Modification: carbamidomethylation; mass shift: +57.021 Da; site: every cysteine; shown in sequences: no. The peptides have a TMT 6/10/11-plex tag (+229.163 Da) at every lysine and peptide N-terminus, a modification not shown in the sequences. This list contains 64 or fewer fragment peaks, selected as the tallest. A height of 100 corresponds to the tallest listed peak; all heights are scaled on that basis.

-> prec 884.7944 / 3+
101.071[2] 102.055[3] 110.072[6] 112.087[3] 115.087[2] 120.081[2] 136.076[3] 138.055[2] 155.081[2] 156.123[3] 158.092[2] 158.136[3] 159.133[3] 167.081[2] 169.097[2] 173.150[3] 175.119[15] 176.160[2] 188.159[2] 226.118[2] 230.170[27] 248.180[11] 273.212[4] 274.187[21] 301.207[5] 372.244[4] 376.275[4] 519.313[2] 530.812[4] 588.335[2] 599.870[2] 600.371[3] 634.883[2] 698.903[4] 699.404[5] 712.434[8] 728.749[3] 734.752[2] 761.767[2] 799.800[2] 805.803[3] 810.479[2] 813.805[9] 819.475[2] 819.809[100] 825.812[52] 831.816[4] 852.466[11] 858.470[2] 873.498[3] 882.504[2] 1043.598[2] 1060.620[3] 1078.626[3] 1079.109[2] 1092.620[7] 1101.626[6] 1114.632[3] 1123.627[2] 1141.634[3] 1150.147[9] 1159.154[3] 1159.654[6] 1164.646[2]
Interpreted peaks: {"102.055": "imm E", "112.087": "imm R-17", "120.081": "imm F", "158.092": "y(1)-17", "175.119": "y(1)", "230.170": "tag ion", "273.212": "a(1)", "274.187": "y(2)", "301.207": "b(1)", "372.244": "b(2)", "519.313": "b(3)", "530.812": "b(6)-98^2", "588.335": "b(4)-98", "599.870": "y(8)^2", "600.371": "y(8)^2 isotope", "698.903": "y(10)-98^2", "699.404": "y(10)-98^2 isotope", "712.434": "y(6)", "1060.620": "b(6)-98"}
Match: AAFS(ph)KDES(ph)KEPIVEVR, probability 99%
Chemical formula: C103[13C]12H191N24[15N]3O39P2
Share of listed intensity explained: 28%
Bond coverage: 7 of 15
Precursor neutral mass: 2651.361 Da
Order not shown by the fragments: S4-S8, K9-E10, P11-E14

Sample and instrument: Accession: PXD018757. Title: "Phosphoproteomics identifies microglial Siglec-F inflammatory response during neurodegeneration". The sample under study is from Mus musculus. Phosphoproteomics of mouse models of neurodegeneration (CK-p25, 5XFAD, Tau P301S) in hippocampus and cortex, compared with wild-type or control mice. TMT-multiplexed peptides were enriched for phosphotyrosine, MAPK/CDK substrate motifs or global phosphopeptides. Digestion was done with trypsin. The fragmentation method was HCD.